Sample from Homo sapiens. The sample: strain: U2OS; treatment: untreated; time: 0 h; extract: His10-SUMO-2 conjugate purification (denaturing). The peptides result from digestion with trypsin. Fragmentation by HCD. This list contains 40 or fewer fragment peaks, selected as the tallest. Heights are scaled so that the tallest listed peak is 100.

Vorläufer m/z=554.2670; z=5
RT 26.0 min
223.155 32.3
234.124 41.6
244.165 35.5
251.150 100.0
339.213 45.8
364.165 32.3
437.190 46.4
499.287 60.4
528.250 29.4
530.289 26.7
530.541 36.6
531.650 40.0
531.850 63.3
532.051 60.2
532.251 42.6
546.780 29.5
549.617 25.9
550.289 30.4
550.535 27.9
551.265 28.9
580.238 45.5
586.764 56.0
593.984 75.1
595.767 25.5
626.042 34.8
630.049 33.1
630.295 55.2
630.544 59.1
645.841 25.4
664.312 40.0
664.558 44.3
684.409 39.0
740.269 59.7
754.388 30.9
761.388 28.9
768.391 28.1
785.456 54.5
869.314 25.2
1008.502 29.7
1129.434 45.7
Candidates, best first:
1. LHLTQHLRTHSGEKPYEC[+57.0215]SEC[+57.0215]GK (confidence 90%)
PTMs: carbamidomethylation on C18 and carbamidomethylation on C21 | Precursor error: +0.7 ppm | Backbone bonds with an ion: 7 of 22 | Protein match: RB-associated KRAB zinc finger protein (RBAK, Q9NYW8) | Protein positions: 330-352 | Species: Homo sapiens
Explained peaks:
223.155 32.3 = a2
234.124 41.6 = none
244.165 35.5 = none
251.150 100.0 = b2
339.213 45.8 = none
364.165 32.3 = y3
437.190 46.4 = none
499.287 60.4 = none
528.250 29.4 = none
530.289 26.7 = none
530.541 36.6 = none
531.650 40.0 = y22^5
531.850 63.3 = y22^5 13C
532.051 60.2 = y22^5 13C2
532.251 42.6 = y22^5 13C3
546.780 29.5 = none
549.617 25.9 = none
550.289 30.4 = none
550.535 27.9 = none
551.265 28.9 = none
580.238 45.5 = y5
586.764 56.0 = none
593.984 75.1 = none
595.767 25.5 = none
626.042 34.8 = none
630.049 33.1 = none
630.295 55.2 = none
630.544 59.1 = none
645.841 25.4 = none
664.312 40.0 = none
664.558 44.3 = none
684.409 39.0 = none
740.269 59.7 = y6
754.388 30.9 = none
761.388 28.9 = none
768.391 28.1 = none
785.456 54.5 = none
869.314 25.2 = y7
1008.502 29.7 = none
1129.434 45.7 = y9